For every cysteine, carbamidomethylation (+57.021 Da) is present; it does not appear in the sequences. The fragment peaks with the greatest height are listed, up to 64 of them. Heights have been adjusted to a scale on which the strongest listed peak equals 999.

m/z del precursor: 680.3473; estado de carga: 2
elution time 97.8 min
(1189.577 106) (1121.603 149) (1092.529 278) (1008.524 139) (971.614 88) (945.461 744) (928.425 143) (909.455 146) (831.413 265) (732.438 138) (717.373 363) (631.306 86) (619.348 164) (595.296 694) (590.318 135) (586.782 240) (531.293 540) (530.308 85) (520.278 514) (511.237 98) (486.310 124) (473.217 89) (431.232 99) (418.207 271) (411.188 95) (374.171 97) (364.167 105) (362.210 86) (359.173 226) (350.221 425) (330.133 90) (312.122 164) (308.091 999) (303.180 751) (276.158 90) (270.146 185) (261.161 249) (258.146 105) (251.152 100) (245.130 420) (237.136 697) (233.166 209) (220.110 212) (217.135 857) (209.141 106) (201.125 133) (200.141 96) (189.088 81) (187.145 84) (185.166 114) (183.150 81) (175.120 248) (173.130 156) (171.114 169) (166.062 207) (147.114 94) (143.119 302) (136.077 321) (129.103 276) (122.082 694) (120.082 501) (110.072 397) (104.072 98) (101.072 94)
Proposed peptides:
1. VAPFNNWLDGAR: 99%
Monoisotopic mass: 1358.6731 Da; Precursor mass error: +5.1 ppm; Share of listed intensity explained: 37%; Cleavages seen: 9 of 11; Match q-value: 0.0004; From protein: F-actin cross-linking protein (A0A4D5RZ81); Taxon: Ixodes scapularis; Neutral mass: 1358.680 Da; Order not fixed by the main ion series: V1-A2, G10-A11
Peak annotations:
m/z 175.120: y1
m/z 303.180: y3
m/z 418.207: y4
m/z 531.293: y5
m/z 717.373: y6
m/z 831.413: y7
m/z 945.461: y8
m/z 1092.529: y9
m/z 1189.577: y10
m/z 595.296: y10^2
m/z 171.114: b2
m/z 928.425: y8-NH3
m/z 586.782: y10-NH3^2
m/z 143.119: a2
m/z 359.173: int(PFN)
m/z 473.217: int(PFNN)
m/z 120.082: Imm-F

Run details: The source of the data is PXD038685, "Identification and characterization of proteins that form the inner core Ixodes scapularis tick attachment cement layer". The study's record names Ixodes scapularis and Oryctolagus cuniculus. Laser-captured cement from skin cryosections extracted in urea buffer, reduced (TCEP), alkylated (iodoacetamide), trypsin-digested in solution; nanoflow reversed-phase C18 LC-MS/MS on Easy NanoLC II with Q Exactive, searched against tick and rabbit proteins. Recorded for this sample: extract: urea protein extract, trypsin digest. Proteins were cut into peptides with trypsin. The instrument used was Q Exactive HF.